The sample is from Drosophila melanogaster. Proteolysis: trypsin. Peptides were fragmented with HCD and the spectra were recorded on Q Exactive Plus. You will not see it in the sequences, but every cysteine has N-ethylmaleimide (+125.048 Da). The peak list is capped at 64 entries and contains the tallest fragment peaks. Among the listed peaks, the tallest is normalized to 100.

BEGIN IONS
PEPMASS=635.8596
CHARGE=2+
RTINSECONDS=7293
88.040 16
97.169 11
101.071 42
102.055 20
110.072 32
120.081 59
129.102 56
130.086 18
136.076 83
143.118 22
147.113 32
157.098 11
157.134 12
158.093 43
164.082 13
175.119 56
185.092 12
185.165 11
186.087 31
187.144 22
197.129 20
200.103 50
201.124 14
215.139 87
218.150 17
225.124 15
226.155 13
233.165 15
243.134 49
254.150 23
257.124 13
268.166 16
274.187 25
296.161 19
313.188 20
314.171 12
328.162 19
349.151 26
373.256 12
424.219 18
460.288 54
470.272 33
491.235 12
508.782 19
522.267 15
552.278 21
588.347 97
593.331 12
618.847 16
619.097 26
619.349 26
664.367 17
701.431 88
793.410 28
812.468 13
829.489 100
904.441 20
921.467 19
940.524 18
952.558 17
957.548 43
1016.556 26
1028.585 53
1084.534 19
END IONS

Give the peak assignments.
imm Q 101.071
a1 102.055
y1-NH3 158.093
y1 175.119
AQ internal 200.103
a2 215.139
b2-H2O 225.124
b2 243.134
QQ internal 257.124
y2 274.187
b3-H2O 296.161
LAQ internal 313.188
b3 314.171
AQQ internal 328.162
y3 373.256
b4-H2O 424.219
y4 460.288
y8-H2O++ 470.272
b5-H2O 552.278
y5 588.347
y6 701.431
y7-NH3 812.468
y7 829.489
y8-NH3 940.524
y8 957.548
y9 1028.585

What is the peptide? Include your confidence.
ELAQQIQSVVR, very strong
Further peaks fit a co-eluting peptide: NAYQEAFDIAK/2 at m/z 635.31, with y1 147.113, b2 186.087, y2 218.150, b3 349.151, y5 593.331, y6 664.367, y7 793.410, y8 921.467, y9 1084.534